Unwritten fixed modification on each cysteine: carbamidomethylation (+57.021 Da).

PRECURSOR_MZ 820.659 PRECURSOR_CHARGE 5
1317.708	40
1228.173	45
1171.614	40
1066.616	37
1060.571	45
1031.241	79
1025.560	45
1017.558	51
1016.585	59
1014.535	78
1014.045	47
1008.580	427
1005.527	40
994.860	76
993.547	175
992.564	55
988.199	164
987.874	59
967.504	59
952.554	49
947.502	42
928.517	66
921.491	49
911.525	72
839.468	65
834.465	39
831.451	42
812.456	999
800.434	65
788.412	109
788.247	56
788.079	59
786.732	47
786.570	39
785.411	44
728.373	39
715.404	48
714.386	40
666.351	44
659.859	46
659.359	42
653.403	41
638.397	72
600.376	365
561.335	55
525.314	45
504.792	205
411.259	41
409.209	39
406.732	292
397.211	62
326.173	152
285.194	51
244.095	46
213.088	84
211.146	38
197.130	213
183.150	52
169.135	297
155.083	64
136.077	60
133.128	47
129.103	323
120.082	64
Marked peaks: 600.38: y5 | 715.40: y6 +D | 812.46: y7 +P | 406.73: y7++ | 911.53: y8 +V | 1008.58: y9 +P | 504.79: y9++ | 561.34: y10++ +I | 834.47: y23+++ | 285.19: b2 +(carb)-KI | 1060.57: b9 | 1317.71: b11 +KE | 659.36: b11++ | 921.49: b16++ | 993.55: b27+++ | 1031.24: b28+++ +I | 129.10: y1-H2O | 1005.53: b18-NH3++ | 169.14: int PV-CO | 183.15: int PL-CO | 197.13: int PV | 211.15: int PL | 213.09: int PD | 244.10: int NE | 326.17: int PLD | 397.21: int APLD | 409.21: int PVPD | 666.35: int PDPVKE | 120.08: imm. F | 659.86: b11++ M+1
Proposed sequence: (carb)-KISELDAFLKEPALNEANLSNLKAPLDIPVPDPVKEK
Chance of being right: 90%
Chemical formula: C185H304N46O58
Monoisotopic mass: 4098.2253 Da
Bond coverage: 11 of 36
Protein: Proteasome activator complex subunit 1 (PSME1, Q06323)
Location: 36-72
Protein's organism: Homo sapiens
Measured neutral mass: 4098.259 Da
Stretches of unproven order: K1-I2, S3-L9, K10-E11, P12-L14, N15-E16, A17-D27, P33-K37

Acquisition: The sample was obtained from Homo sapiens. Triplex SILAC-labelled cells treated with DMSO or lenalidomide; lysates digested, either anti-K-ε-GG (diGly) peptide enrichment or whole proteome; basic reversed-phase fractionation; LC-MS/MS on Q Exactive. For digestion, trypsin was used. Fragmentation was done with HCD.